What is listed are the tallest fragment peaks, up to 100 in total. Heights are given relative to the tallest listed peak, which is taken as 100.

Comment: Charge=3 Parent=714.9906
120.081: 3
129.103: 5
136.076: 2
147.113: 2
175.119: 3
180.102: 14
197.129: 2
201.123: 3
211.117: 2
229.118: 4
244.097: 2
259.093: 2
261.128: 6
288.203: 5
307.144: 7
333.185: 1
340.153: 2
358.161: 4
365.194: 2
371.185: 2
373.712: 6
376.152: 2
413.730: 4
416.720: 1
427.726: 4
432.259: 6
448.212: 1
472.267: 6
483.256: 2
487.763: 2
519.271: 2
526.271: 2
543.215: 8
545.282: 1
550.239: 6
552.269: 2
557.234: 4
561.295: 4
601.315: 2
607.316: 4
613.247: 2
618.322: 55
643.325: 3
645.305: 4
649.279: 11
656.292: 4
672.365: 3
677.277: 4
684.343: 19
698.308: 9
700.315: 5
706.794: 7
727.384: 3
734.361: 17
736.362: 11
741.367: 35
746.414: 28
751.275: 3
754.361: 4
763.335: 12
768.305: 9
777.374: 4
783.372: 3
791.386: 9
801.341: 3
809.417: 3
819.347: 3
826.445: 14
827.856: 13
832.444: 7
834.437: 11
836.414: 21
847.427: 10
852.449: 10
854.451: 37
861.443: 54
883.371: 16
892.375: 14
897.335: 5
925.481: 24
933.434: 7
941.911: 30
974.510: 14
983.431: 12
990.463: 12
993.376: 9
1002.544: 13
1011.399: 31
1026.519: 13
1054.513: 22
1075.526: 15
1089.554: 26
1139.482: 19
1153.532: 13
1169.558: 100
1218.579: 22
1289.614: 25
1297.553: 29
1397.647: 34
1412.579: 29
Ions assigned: 147.113 (y1) | 307.144 (y2) | 550.239 (y4) | 768.305 (y5) | 1011.399 (y7) | 1139.482 (y8) | 1297.553 (y10) | 649.279 (y10++) | 1412.579 (y11) | 706.794 (y11++) | 763.335 (y12++) | 827.856 (y13++) | 892.375 (y14++) | 941.911 (y15++) | 261.128 (b2) | 129.103 (y1-H2O) | 751.275 (y5-NH3) | 993.376 (y7-H2O) | 819.347 (y13-NH3++) | 883.371 (y14-H2O++) | 197.129 (b2-CH4SO) | 358.161 (int(VEE)) | 376.152 (int(M[Oxidation]VE))
Proposed peptide: LM[Oxidation]VEELDGTKNEW[Dioxidation]GWC[Carbamidomethyl]K
Chance of being right: 0.90
Lower-ranked matches: -
Modified residues: oxidation on M2, dioxidation on W13 and carbamidomethylation on C16
Molecular formula: C92H139N23O32S2
Explained intensity: 24%
Bonds covered: 12 of 16
Protein: Enolase 2 (ENO2, Q9BPL7)
Protein positions: 92-108
Neutral mass: 2141.950 Da
Order not shown by the fragments: L1-M2, G8-T9, N11-E12, G14-W15

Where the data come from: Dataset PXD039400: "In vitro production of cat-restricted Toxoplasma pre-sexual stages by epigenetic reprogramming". The study's record names Homo sapiens and Toxoplasma gondii RH. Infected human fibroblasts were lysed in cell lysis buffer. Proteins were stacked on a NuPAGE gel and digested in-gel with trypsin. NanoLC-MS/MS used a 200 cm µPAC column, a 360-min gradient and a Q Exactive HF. Experimental condition: strain: RH AP2XII-1 mAID / AP2XI-2 mAID; material: infected human foreskin fibroblast cells; genotype: AP2XII-1 and AP2XI-2 conditional double knockdown (auxin-inducible degron); treatment: indole-3-acetic acid (AP2 depletion); time: 48 h; medium: DMEM with 10% fetal bovine serum. The protein sample was treated with trypsin for digestion. Tandem mass spectra were obtained on Q Exactive HF.